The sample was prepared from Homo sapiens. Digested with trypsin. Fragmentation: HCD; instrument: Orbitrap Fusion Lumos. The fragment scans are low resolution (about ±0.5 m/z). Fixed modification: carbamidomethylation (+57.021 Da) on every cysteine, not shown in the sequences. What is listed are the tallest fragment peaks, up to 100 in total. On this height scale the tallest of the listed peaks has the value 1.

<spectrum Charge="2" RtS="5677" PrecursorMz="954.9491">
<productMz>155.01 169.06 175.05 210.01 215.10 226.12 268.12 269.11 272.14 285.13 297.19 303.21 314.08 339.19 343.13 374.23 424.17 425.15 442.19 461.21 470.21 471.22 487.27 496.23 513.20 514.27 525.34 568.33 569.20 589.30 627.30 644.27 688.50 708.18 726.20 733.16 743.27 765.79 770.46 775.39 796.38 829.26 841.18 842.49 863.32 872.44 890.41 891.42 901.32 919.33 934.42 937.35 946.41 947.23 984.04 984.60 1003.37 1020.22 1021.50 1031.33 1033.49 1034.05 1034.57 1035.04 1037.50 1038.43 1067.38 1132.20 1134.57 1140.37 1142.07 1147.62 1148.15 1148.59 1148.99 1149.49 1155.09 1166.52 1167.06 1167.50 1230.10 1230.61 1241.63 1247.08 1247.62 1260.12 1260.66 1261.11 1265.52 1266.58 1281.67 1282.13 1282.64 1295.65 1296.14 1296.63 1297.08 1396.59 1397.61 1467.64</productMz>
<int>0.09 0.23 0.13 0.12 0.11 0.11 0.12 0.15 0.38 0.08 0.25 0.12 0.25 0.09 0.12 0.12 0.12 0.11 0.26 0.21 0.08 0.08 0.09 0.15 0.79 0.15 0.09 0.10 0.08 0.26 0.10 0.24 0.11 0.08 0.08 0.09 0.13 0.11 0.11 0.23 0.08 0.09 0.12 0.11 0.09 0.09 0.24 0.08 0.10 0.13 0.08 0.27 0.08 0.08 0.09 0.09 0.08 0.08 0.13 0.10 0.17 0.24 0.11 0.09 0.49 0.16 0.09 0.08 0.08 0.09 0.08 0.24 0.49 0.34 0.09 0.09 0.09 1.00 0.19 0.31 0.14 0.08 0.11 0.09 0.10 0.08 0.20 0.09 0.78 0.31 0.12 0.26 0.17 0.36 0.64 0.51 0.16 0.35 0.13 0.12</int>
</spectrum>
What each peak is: y10 (1166.52); b5 (513.20); y11 (1265.52); y9 (1037.50); y12 (1396.59); y11+i (1266.58); y5 (589.30); b4 (442.19); b3 (314.08); b3-NH3 (297.19); y8 (890.41); b6 (644.27); y7 (775.39); y4 (461.21); y9+i (1038.43); b5-NH3 (496.23); b5+i (514.27); b7 (743.27); y12+i (1397.61); y1 (175.05); y3 (374.23); y13 (1467.64); y2 (303.21); b4-H2O (424.17); b2 (215.10); y11-H2O (1247.62); b6-NH3 (627.30); b8 or y8-H2O (872.44); b10 (1134.57); y2-H2O (285.13); b7-NH3 (726.20); y8+i (891.42)
Peptide: [Carbamyl]-NGVQAMVEFDSVQSAQR (doubtful)
Neutral mass: 1907.884 Da